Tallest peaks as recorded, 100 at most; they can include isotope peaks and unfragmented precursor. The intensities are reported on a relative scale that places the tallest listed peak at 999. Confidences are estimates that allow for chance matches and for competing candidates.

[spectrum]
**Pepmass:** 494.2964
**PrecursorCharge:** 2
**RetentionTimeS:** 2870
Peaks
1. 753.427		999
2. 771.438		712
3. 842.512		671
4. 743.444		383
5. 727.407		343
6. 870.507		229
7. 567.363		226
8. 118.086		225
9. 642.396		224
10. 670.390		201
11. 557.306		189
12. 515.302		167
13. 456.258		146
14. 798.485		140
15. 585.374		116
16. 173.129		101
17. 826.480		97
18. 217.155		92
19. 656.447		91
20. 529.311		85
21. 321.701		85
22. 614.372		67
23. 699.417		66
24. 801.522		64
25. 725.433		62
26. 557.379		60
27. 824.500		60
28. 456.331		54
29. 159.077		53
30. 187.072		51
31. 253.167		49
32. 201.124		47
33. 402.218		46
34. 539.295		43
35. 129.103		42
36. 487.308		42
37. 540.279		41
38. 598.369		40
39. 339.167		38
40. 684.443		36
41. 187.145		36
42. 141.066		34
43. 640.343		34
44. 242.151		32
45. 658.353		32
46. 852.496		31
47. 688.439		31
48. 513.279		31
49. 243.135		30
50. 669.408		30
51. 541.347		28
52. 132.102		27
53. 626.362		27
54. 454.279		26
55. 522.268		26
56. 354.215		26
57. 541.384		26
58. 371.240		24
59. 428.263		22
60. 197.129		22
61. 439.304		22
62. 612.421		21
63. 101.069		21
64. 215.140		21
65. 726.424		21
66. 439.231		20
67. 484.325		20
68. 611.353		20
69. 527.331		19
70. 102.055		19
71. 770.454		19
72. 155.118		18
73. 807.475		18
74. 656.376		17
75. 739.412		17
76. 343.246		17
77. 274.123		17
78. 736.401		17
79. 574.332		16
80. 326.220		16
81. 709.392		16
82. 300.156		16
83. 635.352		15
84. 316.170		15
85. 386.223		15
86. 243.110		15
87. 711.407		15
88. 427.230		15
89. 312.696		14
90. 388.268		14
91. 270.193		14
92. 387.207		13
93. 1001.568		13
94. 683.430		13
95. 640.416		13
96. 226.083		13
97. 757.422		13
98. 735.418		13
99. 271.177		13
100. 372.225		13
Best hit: GEIRTITVV - 99%
Modifications: none | Chemical formula: C43H78N12O14 | Calculated mass: 986.5760 Da | Intensity explained: 63% | Cleavages seen: 7 of 8 | Species: Homo sapiens | Order not fixed by the main ion series: G1-E2
Labelled peaks: 118.086 -> y1 +V; 217.155 -> y2 +V; 688.439 -> y6; 801.522 -> y7 +I; 187.072 -> b2 +GE; 300.156 -> b3 +I; 456.258 -> b4 +R; 557.306 -> b5 +T; 670.390 -> b6 +I; 771.438 -> b7 +T; 386.223 -> b7++; 870.507 -> b8 +V; 439.231 -> b4-NH3; 539.295 -> b5-H2O; 540.279 -> b5-NH3; 753.427 -> b7-H2O; 852.496 -> b8-H2O; 159.077 -> a2; 428.263 -> a4; 529.311 -> a5; 642.396 -> a6; 743.444 -> a7; 842.512 -> a8; 173.129 -> int TV-CO; 187.145 -> int TI-CO; 197.129 -> int TI-H2O; 201.124 -> int TV; 215.140 -> int TI; 243.135 -> int EI; 270.193 -> int IR; 371.240 -> int IRT; 484.325 -> int IRTI; 102.055 -> immonium E

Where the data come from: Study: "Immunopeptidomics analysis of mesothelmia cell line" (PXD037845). Material from Homo sapiens was analysed. No protease was added before measurement. Run on Orbitrap Fusion.